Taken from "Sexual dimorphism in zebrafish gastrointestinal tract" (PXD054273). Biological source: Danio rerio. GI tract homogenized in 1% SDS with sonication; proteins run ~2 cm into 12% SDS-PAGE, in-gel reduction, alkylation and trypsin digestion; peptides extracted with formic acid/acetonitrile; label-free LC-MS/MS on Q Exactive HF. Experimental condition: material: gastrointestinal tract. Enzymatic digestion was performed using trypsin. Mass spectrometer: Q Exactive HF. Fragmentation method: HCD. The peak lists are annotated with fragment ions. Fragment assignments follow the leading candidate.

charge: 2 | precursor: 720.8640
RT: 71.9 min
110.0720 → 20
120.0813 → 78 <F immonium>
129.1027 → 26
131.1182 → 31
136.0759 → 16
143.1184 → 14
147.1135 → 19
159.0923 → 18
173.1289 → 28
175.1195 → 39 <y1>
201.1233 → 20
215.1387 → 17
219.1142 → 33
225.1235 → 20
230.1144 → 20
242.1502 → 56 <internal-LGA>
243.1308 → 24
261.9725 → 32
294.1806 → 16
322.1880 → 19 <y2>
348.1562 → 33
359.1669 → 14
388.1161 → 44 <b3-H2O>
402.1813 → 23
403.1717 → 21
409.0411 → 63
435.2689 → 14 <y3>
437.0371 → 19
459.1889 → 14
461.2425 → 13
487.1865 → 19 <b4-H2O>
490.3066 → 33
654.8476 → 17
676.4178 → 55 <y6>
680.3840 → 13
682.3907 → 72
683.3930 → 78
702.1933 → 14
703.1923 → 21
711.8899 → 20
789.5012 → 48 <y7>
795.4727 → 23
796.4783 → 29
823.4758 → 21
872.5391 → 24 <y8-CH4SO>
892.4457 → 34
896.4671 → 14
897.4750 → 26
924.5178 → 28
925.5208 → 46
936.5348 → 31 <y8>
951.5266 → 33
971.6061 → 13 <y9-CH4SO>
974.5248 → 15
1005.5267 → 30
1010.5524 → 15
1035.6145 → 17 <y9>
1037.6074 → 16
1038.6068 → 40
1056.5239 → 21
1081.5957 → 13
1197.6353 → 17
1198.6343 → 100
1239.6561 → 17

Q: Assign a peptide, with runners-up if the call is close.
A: EEM(ox)VM(ox)LGALLFR, 0.99